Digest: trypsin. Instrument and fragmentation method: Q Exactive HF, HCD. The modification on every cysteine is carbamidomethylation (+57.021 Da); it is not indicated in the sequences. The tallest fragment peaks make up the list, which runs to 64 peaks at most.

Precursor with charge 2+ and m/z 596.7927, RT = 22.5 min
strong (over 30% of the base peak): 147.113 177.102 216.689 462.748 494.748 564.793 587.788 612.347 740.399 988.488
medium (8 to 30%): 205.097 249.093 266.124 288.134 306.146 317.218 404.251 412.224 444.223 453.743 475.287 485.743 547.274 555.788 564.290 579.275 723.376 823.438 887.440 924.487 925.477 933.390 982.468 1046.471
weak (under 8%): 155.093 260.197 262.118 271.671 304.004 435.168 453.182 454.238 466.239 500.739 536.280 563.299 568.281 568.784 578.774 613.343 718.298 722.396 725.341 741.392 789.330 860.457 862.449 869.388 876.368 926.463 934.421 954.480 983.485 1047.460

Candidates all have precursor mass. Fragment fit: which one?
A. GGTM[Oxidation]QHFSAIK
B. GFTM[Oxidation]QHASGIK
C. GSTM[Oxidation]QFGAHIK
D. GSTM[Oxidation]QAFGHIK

Answer: B

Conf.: very strong
Fragment annotation:
147.11  y1+
177.10  a2+
205.10  b2+
260.20  y2+
266.12  internal-QH
288.13  b3-H2O+
306.15  b3+
317.22  y3+
404.25  y4+
412.22  y8-CH4SO++
435.17  b4-H2O+
444.22  y8++
453.18  b4+
462.75  y9-CH4SO++
475.29  y5+
485.74  y9-H2O++
494.75  y9++
536.28  y10-CH4SO++
564.79  p-CH4SO++
568.28  y10++
568.78  y10++ isotope
587.79  p-H2O++
612.35  y6+
718.30  b6+
722.40  y7-H2O+
723.38  y7-NH3+
725.34  b7-CH4SO+
740.40  y7+
789.33  b7+
823.44  y8-CH4SO+
869.39  b9-CH4SO+
876.37  b8+
887.44  y8+
924.49  y9-CH4SO+
933.39  b9+
982.47  b10-CH4SO+
988.49  y9+
1046.47  b10+